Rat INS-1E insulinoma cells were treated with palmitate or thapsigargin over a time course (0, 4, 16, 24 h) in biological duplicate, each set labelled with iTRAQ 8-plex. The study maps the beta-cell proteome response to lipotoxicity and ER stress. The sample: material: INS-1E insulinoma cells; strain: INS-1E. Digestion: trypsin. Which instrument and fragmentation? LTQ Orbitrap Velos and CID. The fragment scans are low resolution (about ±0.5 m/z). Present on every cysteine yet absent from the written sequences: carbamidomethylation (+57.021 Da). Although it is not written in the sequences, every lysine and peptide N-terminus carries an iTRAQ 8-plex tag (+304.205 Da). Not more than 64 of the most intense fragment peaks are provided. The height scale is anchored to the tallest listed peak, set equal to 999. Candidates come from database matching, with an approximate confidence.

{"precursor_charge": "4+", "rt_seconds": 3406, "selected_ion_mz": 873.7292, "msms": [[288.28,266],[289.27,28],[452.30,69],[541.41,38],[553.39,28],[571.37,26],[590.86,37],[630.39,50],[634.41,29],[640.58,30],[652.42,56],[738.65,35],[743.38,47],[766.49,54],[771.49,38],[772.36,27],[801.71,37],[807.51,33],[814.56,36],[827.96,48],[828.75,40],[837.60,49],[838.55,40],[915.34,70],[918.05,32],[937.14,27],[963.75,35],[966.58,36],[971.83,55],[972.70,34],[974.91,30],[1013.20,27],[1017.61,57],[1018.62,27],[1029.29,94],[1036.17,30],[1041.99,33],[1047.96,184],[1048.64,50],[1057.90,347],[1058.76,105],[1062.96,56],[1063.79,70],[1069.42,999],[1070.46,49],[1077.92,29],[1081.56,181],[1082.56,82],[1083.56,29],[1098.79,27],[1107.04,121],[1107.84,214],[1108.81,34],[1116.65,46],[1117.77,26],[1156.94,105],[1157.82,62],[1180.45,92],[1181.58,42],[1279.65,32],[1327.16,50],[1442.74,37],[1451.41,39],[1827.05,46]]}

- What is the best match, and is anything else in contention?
  M[+15.9949]SINAEDVVVGDLVEVKGGDRIPADLR, 0.99

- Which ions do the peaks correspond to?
  288.28 -> y2; 452.30 -> b1; 553.39 -> y5-H2O; 571.37 -> y5; 634.41 -> b3-H2O; 652.42 -> b3; 766.49 -> b4; 837.60 -> b5; 915.34 -> y14^2; 966.58 -> b6; 971.83 -> y15^2; 1029.29 -> y16^2; 1048.64 -> y17-H2O^2; 1057.90 -> y17^2; 1081.56 -> b7; 1082.56 -> b7 isotope; 1107.04 -> y18^2 or b26^3; 1156.94 -> y19^2; 1180.45 -> b8; 1181.58 -> b8 isotope; 1279.65 -> b9

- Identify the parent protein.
  Sodium/potassium-transporting ATPase subunit alpha-1 (Atp1a1, P06685, Rattus norvegicus), residues 178 to 204.